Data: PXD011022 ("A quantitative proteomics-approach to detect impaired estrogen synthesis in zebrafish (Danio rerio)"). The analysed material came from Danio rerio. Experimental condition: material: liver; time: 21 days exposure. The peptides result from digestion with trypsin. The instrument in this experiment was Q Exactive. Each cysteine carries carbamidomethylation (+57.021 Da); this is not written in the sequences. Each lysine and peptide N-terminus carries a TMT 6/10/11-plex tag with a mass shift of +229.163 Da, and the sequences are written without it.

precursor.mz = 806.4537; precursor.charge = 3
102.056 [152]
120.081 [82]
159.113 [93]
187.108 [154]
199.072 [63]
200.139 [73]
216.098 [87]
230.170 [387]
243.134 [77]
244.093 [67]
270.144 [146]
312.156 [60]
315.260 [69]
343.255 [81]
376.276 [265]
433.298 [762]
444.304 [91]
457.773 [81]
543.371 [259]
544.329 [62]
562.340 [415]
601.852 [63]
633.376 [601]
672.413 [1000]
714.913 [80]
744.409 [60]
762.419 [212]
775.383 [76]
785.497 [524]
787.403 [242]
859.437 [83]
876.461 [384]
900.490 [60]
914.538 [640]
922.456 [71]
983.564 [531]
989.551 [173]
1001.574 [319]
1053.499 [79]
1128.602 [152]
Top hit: ITVELESVTNLLNEAEGK (confidence 0.99)
PTMs: only the fixed ones
Chemical formula: C100[13C]8H183N23[15N]2O36
Calculated mass: 2416.3467 Da
Error: -3.1 ppm
Matched intensity: 85%
Protein: Myosin-11a isoform X1 (myh11a, A0A8M9QFE6)
Taxon: Danio rerio
Observed mass: 2416.339 Da
Order not fixed by the main ion series: V8-L11
Peak annotations: 672.413 b4, 433.298 y2, 914.538 b6, 633.376 y4, 983.564 b7-H2O, 785.497 b5, 562.340 y3, 230.170 intact tag, 876.461 y6, 1001.574 b7, 376.276 y1, 543.371 b3, 762.419 y5, 989.551 y7, 187.108 internal SV, 102.056 E immonium, 159.113 internal SV-CO, 444.304 b2, 216.098 internal TN, 859.437 y6-NH3, 343.255 b1, 243.134 internal EL, 315.260 a1, 244.093 internal NE, 544.329 y3-H2O, 744.409 y5-H2O